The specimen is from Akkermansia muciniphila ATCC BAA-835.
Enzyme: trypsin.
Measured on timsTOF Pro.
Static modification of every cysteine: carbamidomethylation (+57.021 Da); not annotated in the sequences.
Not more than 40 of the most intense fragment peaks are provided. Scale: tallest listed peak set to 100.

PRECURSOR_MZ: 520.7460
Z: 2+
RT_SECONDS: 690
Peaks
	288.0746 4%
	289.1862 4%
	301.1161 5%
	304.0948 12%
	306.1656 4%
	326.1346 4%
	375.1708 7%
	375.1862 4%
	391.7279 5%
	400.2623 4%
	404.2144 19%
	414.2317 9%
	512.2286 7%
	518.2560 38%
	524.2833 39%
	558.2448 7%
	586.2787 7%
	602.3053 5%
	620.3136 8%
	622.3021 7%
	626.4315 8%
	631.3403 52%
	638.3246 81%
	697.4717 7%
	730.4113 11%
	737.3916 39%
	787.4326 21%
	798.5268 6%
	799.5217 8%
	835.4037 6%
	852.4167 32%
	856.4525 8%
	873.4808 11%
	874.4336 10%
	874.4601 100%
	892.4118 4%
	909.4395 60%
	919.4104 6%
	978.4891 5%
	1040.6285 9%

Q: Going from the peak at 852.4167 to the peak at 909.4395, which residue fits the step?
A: Difference 57.0228, in line with glycine (G) (residue mass 57.0215).

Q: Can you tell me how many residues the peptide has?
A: It contains 9 residues.

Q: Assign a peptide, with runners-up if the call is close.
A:
1) MGDVNSYVR, probability 99%

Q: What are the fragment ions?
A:
638.3246  y5
909.4395  y8
524.2833  y4
737.3916  y6
852.4167  y7
304.0948  b3
620.3136  y5-H2O
512.2286  parent-NH3 2+
892.4118  y8-NH3